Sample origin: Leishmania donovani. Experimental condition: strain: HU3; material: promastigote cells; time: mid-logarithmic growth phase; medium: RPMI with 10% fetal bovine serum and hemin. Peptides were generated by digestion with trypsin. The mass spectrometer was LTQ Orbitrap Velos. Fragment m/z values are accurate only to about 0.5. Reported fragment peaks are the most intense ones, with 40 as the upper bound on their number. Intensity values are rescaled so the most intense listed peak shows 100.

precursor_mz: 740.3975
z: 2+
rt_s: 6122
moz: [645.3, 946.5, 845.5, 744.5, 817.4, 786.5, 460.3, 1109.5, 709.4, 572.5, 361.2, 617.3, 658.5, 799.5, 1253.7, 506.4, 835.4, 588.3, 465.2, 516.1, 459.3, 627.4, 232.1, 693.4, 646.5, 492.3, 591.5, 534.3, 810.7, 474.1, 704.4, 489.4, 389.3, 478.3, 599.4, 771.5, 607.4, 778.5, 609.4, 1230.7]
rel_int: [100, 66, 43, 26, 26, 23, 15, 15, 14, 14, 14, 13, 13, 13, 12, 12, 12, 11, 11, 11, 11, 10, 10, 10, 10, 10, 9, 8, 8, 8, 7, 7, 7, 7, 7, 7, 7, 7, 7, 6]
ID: LLGSYTTVGQVEGR (0.99)
Precursor mass error: +5.1 ppm
Intensity explained: 70%
Backbone bonds with an ion: 10 of 13
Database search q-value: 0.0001
Neutral mass: 1478.780 Da
Order not shown by the fragments: G3-S4, G13-R14
Interpreted peaks:
645.3,y6
946.5,y9
845.5,y8
744.5,y7
817.4,b8-H2O
460.3,y4
1109.5,y10
361.2,y3
617.3,b6-H2O
1253.7,y12
506.4,a5
835.4,b8
588.3,y5
516.1,b5-H2O
627.4,y12++ or y6-H2O
232.1,y2
646.5,y6 isotope
534.3,b5
474.1,y9++
607.4,a6
1230.7,b12-H2O